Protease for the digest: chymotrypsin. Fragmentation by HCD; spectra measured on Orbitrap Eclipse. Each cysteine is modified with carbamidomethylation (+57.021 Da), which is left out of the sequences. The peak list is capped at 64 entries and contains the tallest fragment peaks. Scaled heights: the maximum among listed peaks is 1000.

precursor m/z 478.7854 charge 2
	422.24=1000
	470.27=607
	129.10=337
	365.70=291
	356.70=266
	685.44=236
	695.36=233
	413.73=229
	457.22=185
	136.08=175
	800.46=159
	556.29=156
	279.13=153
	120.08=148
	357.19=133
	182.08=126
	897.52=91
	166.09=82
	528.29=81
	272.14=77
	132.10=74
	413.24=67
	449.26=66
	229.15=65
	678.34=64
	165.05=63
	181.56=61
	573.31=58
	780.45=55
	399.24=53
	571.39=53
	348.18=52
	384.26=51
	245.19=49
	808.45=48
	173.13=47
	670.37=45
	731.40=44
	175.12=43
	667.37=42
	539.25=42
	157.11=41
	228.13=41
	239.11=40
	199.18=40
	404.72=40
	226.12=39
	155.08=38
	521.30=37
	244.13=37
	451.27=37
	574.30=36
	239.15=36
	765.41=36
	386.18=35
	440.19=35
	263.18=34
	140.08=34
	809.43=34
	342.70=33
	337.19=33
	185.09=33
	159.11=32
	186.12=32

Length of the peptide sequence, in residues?
8 residues long.

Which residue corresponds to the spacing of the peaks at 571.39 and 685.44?
The spacing comes out at 114.05. That corresponds to asparagine (N), residue mass 114.04.

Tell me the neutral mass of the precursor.
Subtract 1.00728 from the m/z and multiply the result by 2: 955.556 Da.

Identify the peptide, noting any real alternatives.
RDNAVRLL (0.99)

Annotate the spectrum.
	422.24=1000 n/a
	470.27=607 precursor-NH3++
	129.10=337 n/a
	365.70=291 n/a
	356.70=266 b6++
	685.44=236 y6
	695.36=233 b6-NH3
	413.73=229 n/a
	457.22=185 b4
	136.08=175 n/a
	800.46=159 y7
	556.29=156 b5
	279.13=153 n/a
	120.08=148 n/a
	357.19=133 n/a
	182.08=126 n/a
	897.52=91 n/a
	166.09=82 n/a
	528.29=81 a5
	272.14=77 b2
	132.10=74 y1
	413.24=67 b7++
	449.26=66 n/a
	229.15=65 n/a
	678.34=64 n/a
	165.05=63 n/a
	181.56=61 n/a
	573.31=58 n/a
	780.45=55 n/a
	399.24=53 n/a
	571.39=53 y5
	348.18=52 b6-NH3++
	384.26=51 y3-NH3
	245.19=49 y2
	808.45=48 b7-NH3
	173.13=47 n/a
	670.37=45 n/a
	731.40=44 n/a
	175.12=43 n/a
	667.37=42 n/a
	539.25=42 b5-NH3
	157.11=41 n/a
	228.13=41 n/a
	239.11=40 n/a
	199.18=40 n/a
	404.72=40 b7-NH3++
	226.12=39 n/a
	155.08=38 n/a
	521.30=37 n/a
	244.13=37 n/a
	451.27=37 n/a
	574.30=36 n/a
	239.15=36 n/a
	765.41=36 n/a
	386.18=35 b3
	440.19=35 b4-NH3
	263.18=34 n/a
	140.08=34 n/a
	809.43=34 n/a
	342.70=33 n/a
	337.19=33 n/a
	185.09=33 n/a
	159.11=32 n/a
	186.12=32 n/a

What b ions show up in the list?
b2, b3, b4, b5, b6 and b7.

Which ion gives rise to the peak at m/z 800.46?
At m/z 800.46 the ion is y7, which denotes the last 7 residues (DNAVRLL), charge 1+.